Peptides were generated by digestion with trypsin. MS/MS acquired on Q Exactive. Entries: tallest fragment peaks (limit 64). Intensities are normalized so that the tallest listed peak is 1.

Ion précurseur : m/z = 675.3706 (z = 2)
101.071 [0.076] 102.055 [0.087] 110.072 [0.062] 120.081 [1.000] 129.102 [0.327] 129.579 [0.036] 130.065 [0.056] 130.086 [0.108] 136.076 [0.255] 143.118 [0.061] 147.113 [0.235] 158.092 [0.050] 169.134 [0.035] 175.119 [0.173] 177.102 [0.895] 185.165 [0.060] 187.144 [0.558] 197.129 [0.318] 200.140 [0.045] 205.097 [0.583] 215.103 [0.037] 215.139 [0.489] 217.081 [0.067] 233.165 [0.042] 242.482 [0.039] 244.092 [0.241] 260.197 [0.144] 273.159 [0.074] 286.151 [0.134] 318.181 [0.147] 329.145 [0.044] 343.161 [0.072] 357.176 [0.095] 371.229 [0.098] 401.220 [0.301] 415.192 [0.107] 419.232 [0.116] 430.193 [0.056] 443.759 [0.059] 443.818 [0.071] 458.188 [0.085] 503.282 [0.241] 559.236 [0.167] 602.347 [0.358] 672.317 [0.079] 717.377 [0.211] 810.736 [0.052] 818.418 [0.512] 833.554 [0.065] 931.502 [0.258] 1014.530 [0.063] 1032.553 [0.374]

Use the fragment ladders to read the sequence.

The precursor is at m/z 675.3706, its charge is 2+, and its neutral mass is 1348.727 Da.

Reading from the C-terminal end, the y series starts at water plus a proton (19.018):
y1 147.113: +128.095 = K
y2 260.197: +113.084 = L/I
y4 503.282: +243.085 = tentatively D + Q, or E + N, or G + W, order unknown
y5 602.347: +99.065 = V
y6 717.377: +115.030 = D
y7 818.418: +101.041 = T
y8 931.502: +113.084 = L/I
y9 1032.553: +101.051 = T
Gap from the last y ion to MH+: 317.18 = a gap of unknown composition

From the N-terminus, the b series, with one proton (1.007) as its origin:
b2 205.097: +204.090 = tentatively F + G, order unknown
b3 318.181: +113.084 = L/I
b4 419.232: +101.051 = T

These singly charged ions give only part of the sequence: [gap 204.090]LTLTDV[gap 243.085]LK. L stands for leucine or isoleucine, which have the same mass.

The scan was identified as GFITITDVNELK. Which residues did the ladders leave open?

The gap of 204.090 is GF, calculated 204.090.
The gap of 243.085 is NE, calculated 243.086.
The peptide's calculated mass is 1348.724 Da.

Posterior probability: 0.99
Explained peaks: 102.055 -> immonium E | 120.081 -> immonium F | 129.102 -> y1-H2O | 130.086 -> y1-NH3 | 147.113 -> y1 | 177.102 -> a2 | 187.144 -> IT-CO internal | 197.129 -> IT-H2O internal | 205.097 -> b2 | 215.103 -> DV internal | 215.139 -> IT internal | 217.081 -> TD internal | 244.092 -> NE internal | 260.197 -> y2 | 318.181 -> b3 | 329.145 -> DVN internal | 343.161 -> VNE internal | 357.176 -> NEL internal | 371.229 -> y3-H2O | 401.220 -> b4-H2O | 419.232 -> b4 | 430.193 -> TDVN internal | 458.188 -> DVNE internal | 503.282 -> y4 | 602.347 -> y5 | 717.377 -> y6 | 818.418 -> y7 | 931.502 -> y8 | 1014.530 -> y9-H2O | 1032.553 -> y9